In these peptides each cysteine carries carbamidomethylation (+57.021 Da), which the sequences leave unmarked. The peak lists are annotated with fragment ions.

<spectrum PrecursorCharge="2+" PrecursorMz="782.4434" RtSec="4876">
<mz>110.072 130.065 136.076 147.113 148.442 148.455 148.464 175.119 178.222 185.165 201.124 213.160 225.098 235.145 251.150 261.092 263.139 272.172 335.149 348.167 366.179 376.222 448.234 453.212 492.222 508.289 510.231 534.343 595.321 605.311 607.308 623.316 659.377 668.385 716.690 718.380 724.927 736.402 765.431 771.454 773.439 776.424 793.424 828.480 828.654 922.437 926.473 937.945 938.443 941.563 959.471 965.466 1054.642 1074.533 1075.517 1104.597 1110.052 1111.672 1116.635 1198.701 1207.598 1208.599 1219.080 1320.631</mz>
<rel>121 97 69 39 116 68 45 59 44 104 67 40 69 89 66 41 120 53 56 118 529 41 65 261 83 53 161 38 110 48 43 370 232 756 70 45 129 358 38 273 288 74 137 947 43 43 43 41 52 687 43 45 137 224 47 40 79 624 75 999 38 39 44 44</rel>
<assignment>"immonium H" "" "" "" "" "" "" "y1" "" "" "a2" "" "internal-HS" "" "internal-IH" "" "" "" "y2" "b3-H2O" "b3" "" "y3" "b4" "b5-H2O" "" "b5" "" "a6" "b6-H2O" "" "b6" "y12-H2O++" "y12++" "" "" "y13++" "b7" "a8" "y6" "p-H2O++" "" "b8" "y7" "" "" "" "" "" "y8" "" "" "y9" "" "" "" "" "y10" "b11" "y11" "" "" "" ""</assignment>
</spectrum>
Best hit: DIHSGLIGPLLICR (prob. 0.75); or DLHSGLIGPILICR (prob. 0.20)
Observed mass: 1562.872 Da

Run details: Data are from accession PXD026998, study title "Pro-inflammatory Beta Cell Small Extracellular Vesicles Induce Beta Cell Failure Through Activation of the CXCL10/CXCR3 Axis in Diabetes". Taxon: Mus musculus. Sample details: strain: MIN6; material: small extracellular vesicles from beta cells; treatment: pro-inflammatory cytokines. The proteins underwent trypsin digestion. Measured on Orbitrap Fusion Lumos (HCD).